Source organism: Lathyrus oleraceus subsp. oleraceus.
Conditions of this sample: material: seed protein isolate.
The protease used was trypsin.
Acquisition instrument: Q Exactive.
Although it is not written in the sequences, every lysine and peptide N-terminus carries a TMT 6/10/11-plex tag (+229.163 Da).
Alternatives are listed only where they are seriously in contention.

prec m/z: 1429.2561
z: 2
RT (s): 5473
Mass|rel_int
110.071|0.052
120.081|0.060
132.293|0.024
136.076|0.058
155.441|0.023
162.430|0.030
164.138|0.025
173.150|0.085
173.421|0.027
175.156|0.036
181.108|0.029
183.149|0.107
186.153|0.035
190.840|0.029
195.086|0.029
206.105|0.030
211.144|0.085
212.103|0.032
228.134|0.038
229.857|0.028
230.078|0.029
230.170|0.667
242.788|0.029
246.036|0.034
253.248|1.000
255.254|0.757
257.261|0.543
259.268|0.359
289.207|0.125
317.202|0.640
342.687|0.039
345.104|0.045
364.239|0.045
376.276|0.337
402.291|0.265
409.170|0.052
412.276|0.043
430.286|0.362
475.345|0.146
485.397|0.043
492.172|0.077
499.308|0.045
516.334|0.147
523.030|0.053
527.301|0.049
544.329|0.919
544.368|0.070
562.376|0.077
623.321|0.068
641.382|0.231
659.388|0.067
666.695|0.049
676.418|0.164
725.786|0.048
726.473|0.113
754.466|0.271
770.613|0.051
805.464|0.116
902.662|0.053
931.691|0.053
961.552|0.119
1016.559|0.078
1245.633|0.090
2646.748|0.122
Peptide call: SINPIFDNDVYEFLGVENSVK - very strong
Mods: only the fixed ones
Cleavages seen: 13 of 20
Precursor neutral mass: 2856.498 Da
Interpreted peaks: 120.081 [immonium F]; 136.076 [immonium Y]; 183.149 [int. PI-CO]; 211.144 [int. PI]; 212.103 [int. NP]; 228.134 [int. IN]; 230.078 [int. DN]; 230.170 [whole tag]; 289.207 [a1]; 317.202 [b1]; 345.104 [int. DND]; 376.276 [y1]; 402.291 [a2]; 412.276 [b2-H2O]; 430.286 [b2]; 475.345 [y2]; 492.172 [int. FDND]; 516.334 [a3]; 527.301 [b3-NH3]; 544.329 [b3]; 544.368 [y3-H2O]; 562.376 [y3]; 641.382 [b4]; 659.388 [y4-NH3]; 676.418 [y4]; 726.473 [a5]; 754.466 [b5]; 805.464 [y5]; 961.552 [y7]; 1016.559 [b7]; 1245.633 [b9]